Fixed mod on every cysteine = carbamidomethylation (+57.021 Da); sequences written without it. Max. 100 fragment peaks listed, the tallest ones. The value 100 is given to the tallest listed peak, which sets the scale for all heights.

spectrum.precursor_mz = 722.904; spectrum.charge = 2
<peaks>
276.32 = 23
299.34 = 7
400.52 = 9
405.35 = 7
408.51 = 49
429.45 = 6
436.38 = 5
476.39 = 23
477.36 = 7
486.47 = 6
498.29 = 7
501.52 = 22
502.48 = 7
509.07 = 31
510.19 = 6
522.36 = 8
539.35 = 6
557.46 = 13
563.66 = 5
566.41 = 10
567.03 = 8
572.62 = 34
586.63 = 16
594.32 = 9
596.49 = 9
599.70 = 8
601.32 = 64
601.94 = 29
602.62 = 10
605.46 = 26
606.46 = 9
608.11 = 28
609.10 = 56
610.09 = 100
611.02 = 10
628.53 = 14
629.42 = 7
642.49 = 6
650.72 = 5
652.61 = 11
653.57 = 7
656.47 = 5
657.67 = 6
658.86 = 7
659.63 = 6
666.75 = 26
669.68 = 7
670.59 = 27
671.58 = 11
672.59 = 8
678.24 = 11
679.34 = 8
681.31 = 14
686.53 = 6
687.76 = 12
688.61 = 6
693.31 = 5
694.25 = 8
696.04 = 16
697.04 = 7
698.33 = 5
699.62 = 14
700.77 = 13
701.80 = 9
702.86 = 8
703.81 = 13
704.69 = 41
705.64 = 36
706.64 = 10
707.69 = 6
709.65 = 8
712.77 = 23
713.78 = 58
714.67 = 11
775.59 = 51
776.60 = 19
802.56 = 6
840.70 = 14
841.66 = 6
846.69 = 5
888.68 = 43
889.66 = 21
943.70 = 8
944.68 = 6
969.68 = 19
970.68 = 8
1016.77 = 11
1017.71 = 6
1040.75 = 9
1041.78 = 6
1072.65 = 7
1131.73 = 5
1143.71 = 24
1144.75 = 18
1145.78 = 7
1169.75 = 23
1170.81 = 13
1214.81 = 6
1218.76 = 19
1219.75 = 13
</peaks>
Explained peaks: 276.32 -> y2, 405.35 -> y3, 476.39 -> y4, 605.46 -> y5, 775.59 -> y6, 888.68 -> y7, 1016.77 -> y8, 509.07 -> y8²⁺, 1131.73 -> y9, 566.41 -> y9²⁺, 1218.76 -> y10, 610.09 -> y10²⁺, 666.75 -> y11²⁺, 429.45 -> b4, 557.46 -> b5, 670.59 -> b6, 840.70 -> b7, 969.68 -> b8, 1040.75 -> b9, 1169.75 -> b10, 652.61 -> b6-H2O, 713.78 -> p-H2O²⁺, 477.36 -> y4 isotope, 606.46 -> y5 isotope, 671.58 -> b6 isotope, 776.60 -> y6 isotope, 841.66 -> b7 isotope, 889.66 -> y7 isotope, 970.68 -> b8 isotope, 1017.71 -> y8 isotope, 1041.78 -> b9 isotope, 1170.81 -> b10 isotope, 1219.75 -> y10 isotope
Suggested sequence: LLSDKLK[Acetyl]EAETR
Chance of being right: 90%
Elemental formula: C62H109N17O22
Calculated mass: 1443.7933 Da
Share of listed intensity explained: 44%
Bonds covered: 10 of 11
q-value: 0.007
Source protein: Tropomyosin alpha-4 chain (TPM4, P67936)
Taxon: Homo sapiens
Precursor neutral mass: 1443.793 Da
Order not fixed by the main ion series: T11-R12

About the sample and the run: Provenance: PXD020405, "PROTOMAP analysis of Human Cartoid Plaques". Source species: Homo sapiens. Recorded for this sample: material: carotid atherosclerotic plaque tissue; clinical group: carotid atherosclerosis; method: SDS-PAGE in-gel tryptic digest, label-free LC-MS/MS; fraction: gel band 14. Enzymatic digestion was performed using trypsin. Fragment ions were generated by CID. Fragment m/z values are accurate only to about 0.5.